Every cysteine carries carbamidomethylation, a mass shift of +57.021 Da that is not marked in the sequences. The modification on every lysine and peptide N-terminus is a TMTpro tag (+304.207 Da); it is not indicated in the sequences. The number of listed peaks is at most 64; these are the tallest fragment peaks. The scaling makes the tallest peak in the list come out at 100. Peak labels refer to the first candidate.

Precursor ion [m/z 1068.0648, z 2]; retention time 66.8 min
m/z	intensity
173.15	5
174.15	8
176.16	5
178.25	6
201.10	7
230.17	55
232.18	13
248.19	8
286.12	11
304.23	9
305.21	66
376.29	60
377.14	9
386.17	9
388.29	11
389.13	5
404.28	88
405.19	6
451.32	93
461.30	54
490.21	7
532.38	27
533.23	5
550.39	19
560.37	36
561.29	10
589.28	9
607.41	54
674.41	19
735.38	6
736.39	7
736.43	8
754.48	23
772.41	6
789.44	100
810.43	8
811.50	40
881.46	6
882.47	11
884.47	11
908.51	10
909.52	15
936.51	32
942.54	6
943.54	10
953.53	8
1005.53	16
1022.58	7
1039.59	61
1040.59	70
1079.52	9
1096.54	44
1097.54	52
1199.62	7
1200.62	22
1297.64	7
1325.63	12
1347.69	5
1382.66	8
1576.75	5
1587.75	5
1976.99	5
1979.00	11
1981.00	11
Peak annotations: PMG internal (286.12) | whole tag (305.21) | a1 (376.29) | NDF internal (377.14) | GVND internal (386.17) | CPM internal (389.13) | b1 (404.28) | y1 (451.32) | b2 (461.30) | PMGFG internal (490.21) | a3 (532.38) | y2 (550.39) | b3 (560.37) | PMGFGV internal (589.28) | y3 (607.41) | b4 (674.41) | y4 (754.48) | b5-NH3 (772.41) | b5 (789.44) | y5 (811.50) | a6 (908.51) | b6 (936.51) | y6 (942.54) | y7 (1039.59) | y7+i (1040.59) | b7-NH3 (1079.52) | b7 (1096.54) | b7+i (1097.54) | y8 (1199.62)
Call: VGVNDFCPMGFGVK (prob. 0.99)
PTMs: only the fixed ones; Formula: C84[13C]14H153N19[15N]4O25S2; Share of listed intensity explained: 75%; Backbone bonds with an ion: 13 of 13; Source protein: Biglycan (BGN, P21810); Location: 315-328

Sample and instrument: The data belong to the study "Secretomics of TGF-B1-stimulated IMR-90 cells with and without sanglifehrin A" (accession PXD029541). The sample was prepared from Homo sapiens. Experimental condition: strain: IMR-90; material: lung fibroblast culture supernatant (secretome); method: TMT multiplexed, Orbitrap Fusion Lumos; extract: tryptic peptides. Proteolysis was carried out with trypsin.